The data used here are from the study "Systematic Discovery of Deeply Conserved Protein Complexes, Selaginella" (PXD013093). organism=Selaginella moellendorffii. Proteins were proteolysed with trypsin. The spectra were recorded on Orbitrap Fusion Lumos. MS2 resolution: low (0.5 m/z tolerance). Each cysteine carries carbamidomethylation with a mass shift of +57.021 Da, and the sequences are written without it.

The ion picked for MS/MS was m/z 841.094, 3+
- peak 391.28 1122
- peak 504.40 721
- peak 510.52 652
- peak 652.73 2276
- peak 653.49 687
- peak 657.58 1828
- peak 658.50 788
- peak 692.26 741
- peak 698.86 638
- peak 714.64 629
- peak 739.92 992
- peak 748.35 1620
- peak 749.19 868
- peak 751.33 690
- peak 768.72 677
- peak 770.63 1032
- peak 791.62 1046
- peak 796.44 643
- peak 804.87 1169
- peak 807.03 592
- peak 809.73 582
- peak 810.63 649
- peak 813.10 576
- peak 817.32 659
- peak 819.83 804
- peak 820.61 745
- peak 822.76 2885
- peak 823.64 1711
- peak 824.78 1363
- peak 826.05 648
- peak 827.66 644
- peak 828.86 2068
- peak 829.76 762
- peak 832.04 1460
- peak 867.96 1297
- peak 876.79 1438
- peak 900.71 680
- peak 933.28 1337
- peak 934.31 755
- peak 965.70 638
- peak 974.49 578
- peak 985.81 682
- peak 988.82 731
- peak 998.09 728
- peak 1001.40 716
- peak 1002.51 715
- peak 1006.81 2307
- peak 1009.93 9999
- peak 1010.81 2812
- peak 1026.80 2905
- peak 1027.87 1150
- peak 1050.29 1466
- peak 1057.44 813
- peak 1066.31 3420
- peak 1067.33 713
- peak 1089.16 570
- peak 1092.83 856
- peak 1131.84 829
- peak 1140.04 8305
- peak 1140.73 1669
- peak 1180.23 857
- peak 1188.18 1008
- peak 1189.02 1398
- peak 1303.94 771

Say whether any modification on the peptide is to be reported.
Negative.

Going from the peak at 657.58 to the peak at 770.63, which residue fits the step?
That is a gap of 113.05, so it matches leucine or isoleucine (L/I) (residue mass 113.08).

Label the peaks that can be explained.
1009.93 y18++, 1140.04 y20++, 1066.31 y19++, 1026.80 y9, 1006.81 b18++, 657.58 y5, 748.35 b13++, 1050.29 b19++, 832.04 b15-H2O++, 876.79 b16++, 933.28 b17++, 1027.87 y9 13C, 391.28 b3, 770.63 y6, 1188.18 b21++, 1131.84 b20++, 1057.44 y19-H2O++, 658.50 y5 13C, 504.40 b4, 510.52 y4

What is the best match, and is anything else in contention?
NEFLPSVHVDEEVGQAIFSYIK
Estimated confidence: 99%
Other contenders: none in contention

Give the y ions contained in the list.
y4, y5, y6, y9, y18, y19 and y20.

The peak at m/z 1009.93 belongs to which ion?
m/z 1009.93 = y18++; the last 18 residues (PSVHVDEEVGQAIFSYIK), charge 2+.

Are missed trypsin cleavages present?
No site was missed.

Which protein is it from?
Uncharacterized protein AIR3L9B-2 (AIR3L9B-2, D8SUF6), residues 464 to 485; number of other genes with the same peptide: 2.